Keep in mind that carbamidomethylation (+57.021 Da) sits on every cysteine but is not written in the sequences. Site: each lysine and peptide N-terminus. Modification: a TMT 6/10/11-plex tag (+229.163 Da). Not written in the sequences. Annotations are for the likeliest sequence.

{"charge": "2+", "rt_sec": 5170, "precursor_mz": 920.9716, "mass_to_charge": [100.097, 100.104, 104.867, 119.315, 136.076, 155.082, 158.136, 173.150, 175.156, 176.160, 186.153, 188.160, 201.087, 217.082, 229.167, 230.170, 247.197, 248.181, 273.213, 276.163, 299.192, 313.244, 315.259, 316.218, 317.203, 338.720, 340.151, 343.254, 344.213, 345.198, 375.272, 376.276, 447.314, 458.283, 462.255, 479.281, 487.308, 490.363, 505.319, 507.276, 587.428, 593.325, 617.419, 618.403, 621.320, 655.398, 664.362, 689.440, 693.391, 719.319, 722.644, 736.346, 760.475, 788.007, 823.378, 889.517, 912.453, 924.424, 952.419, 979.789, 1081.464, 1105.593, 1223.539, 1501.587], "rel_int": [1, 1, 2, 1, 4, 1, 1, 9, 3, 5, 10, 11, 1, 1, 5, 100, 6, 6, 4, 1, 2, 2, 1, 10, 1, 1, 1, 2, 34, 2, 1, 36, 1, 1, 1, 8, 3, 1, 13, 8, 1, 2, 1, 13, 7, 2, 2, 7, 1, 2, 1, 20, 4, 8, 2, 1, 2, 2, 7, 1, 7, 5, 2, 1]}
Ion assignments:
mz,ion
136.076,immonium Y
201.087,internal-EA
217.082,internal-SE
230.170,intact tag
316.218,a1
344.213,b1
376.276,y1
479.281,a2
487.308,y2-H2O
505.319,y2
507.276,b2
593.325,a3
618.403,y3
621.320,b3
689.440,y4
719.319,b4-NH3
736.346,b4
760.475,y5
823.378,b5
889.517,y6
912.453,precursor-NH3(2+)
924.424,a6
952.419,b6
1081.464,b7
1105.593,y8
1223.539,b9
First choice: NYNDSEEAALEK
Est. probability: 99%
Theoretical neutral mass: 1839.9256 Da; Mass error: +1.6 ppm; Explained intensity: 74%; Backbone bonds with an ion: 11 of 11; From protein: CCT-theta (EMIHUDRAFT_109999, R1FNH9); Location: 147-158

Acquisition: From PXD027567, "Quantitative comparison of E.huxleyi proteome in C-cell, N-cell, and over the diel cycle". The biological source of the sample is Emiliania huxleyi. The proteins underwent trypsin digestion. The mass spectrometer used was Q Exactive HF, with HCD as the fragmentation method.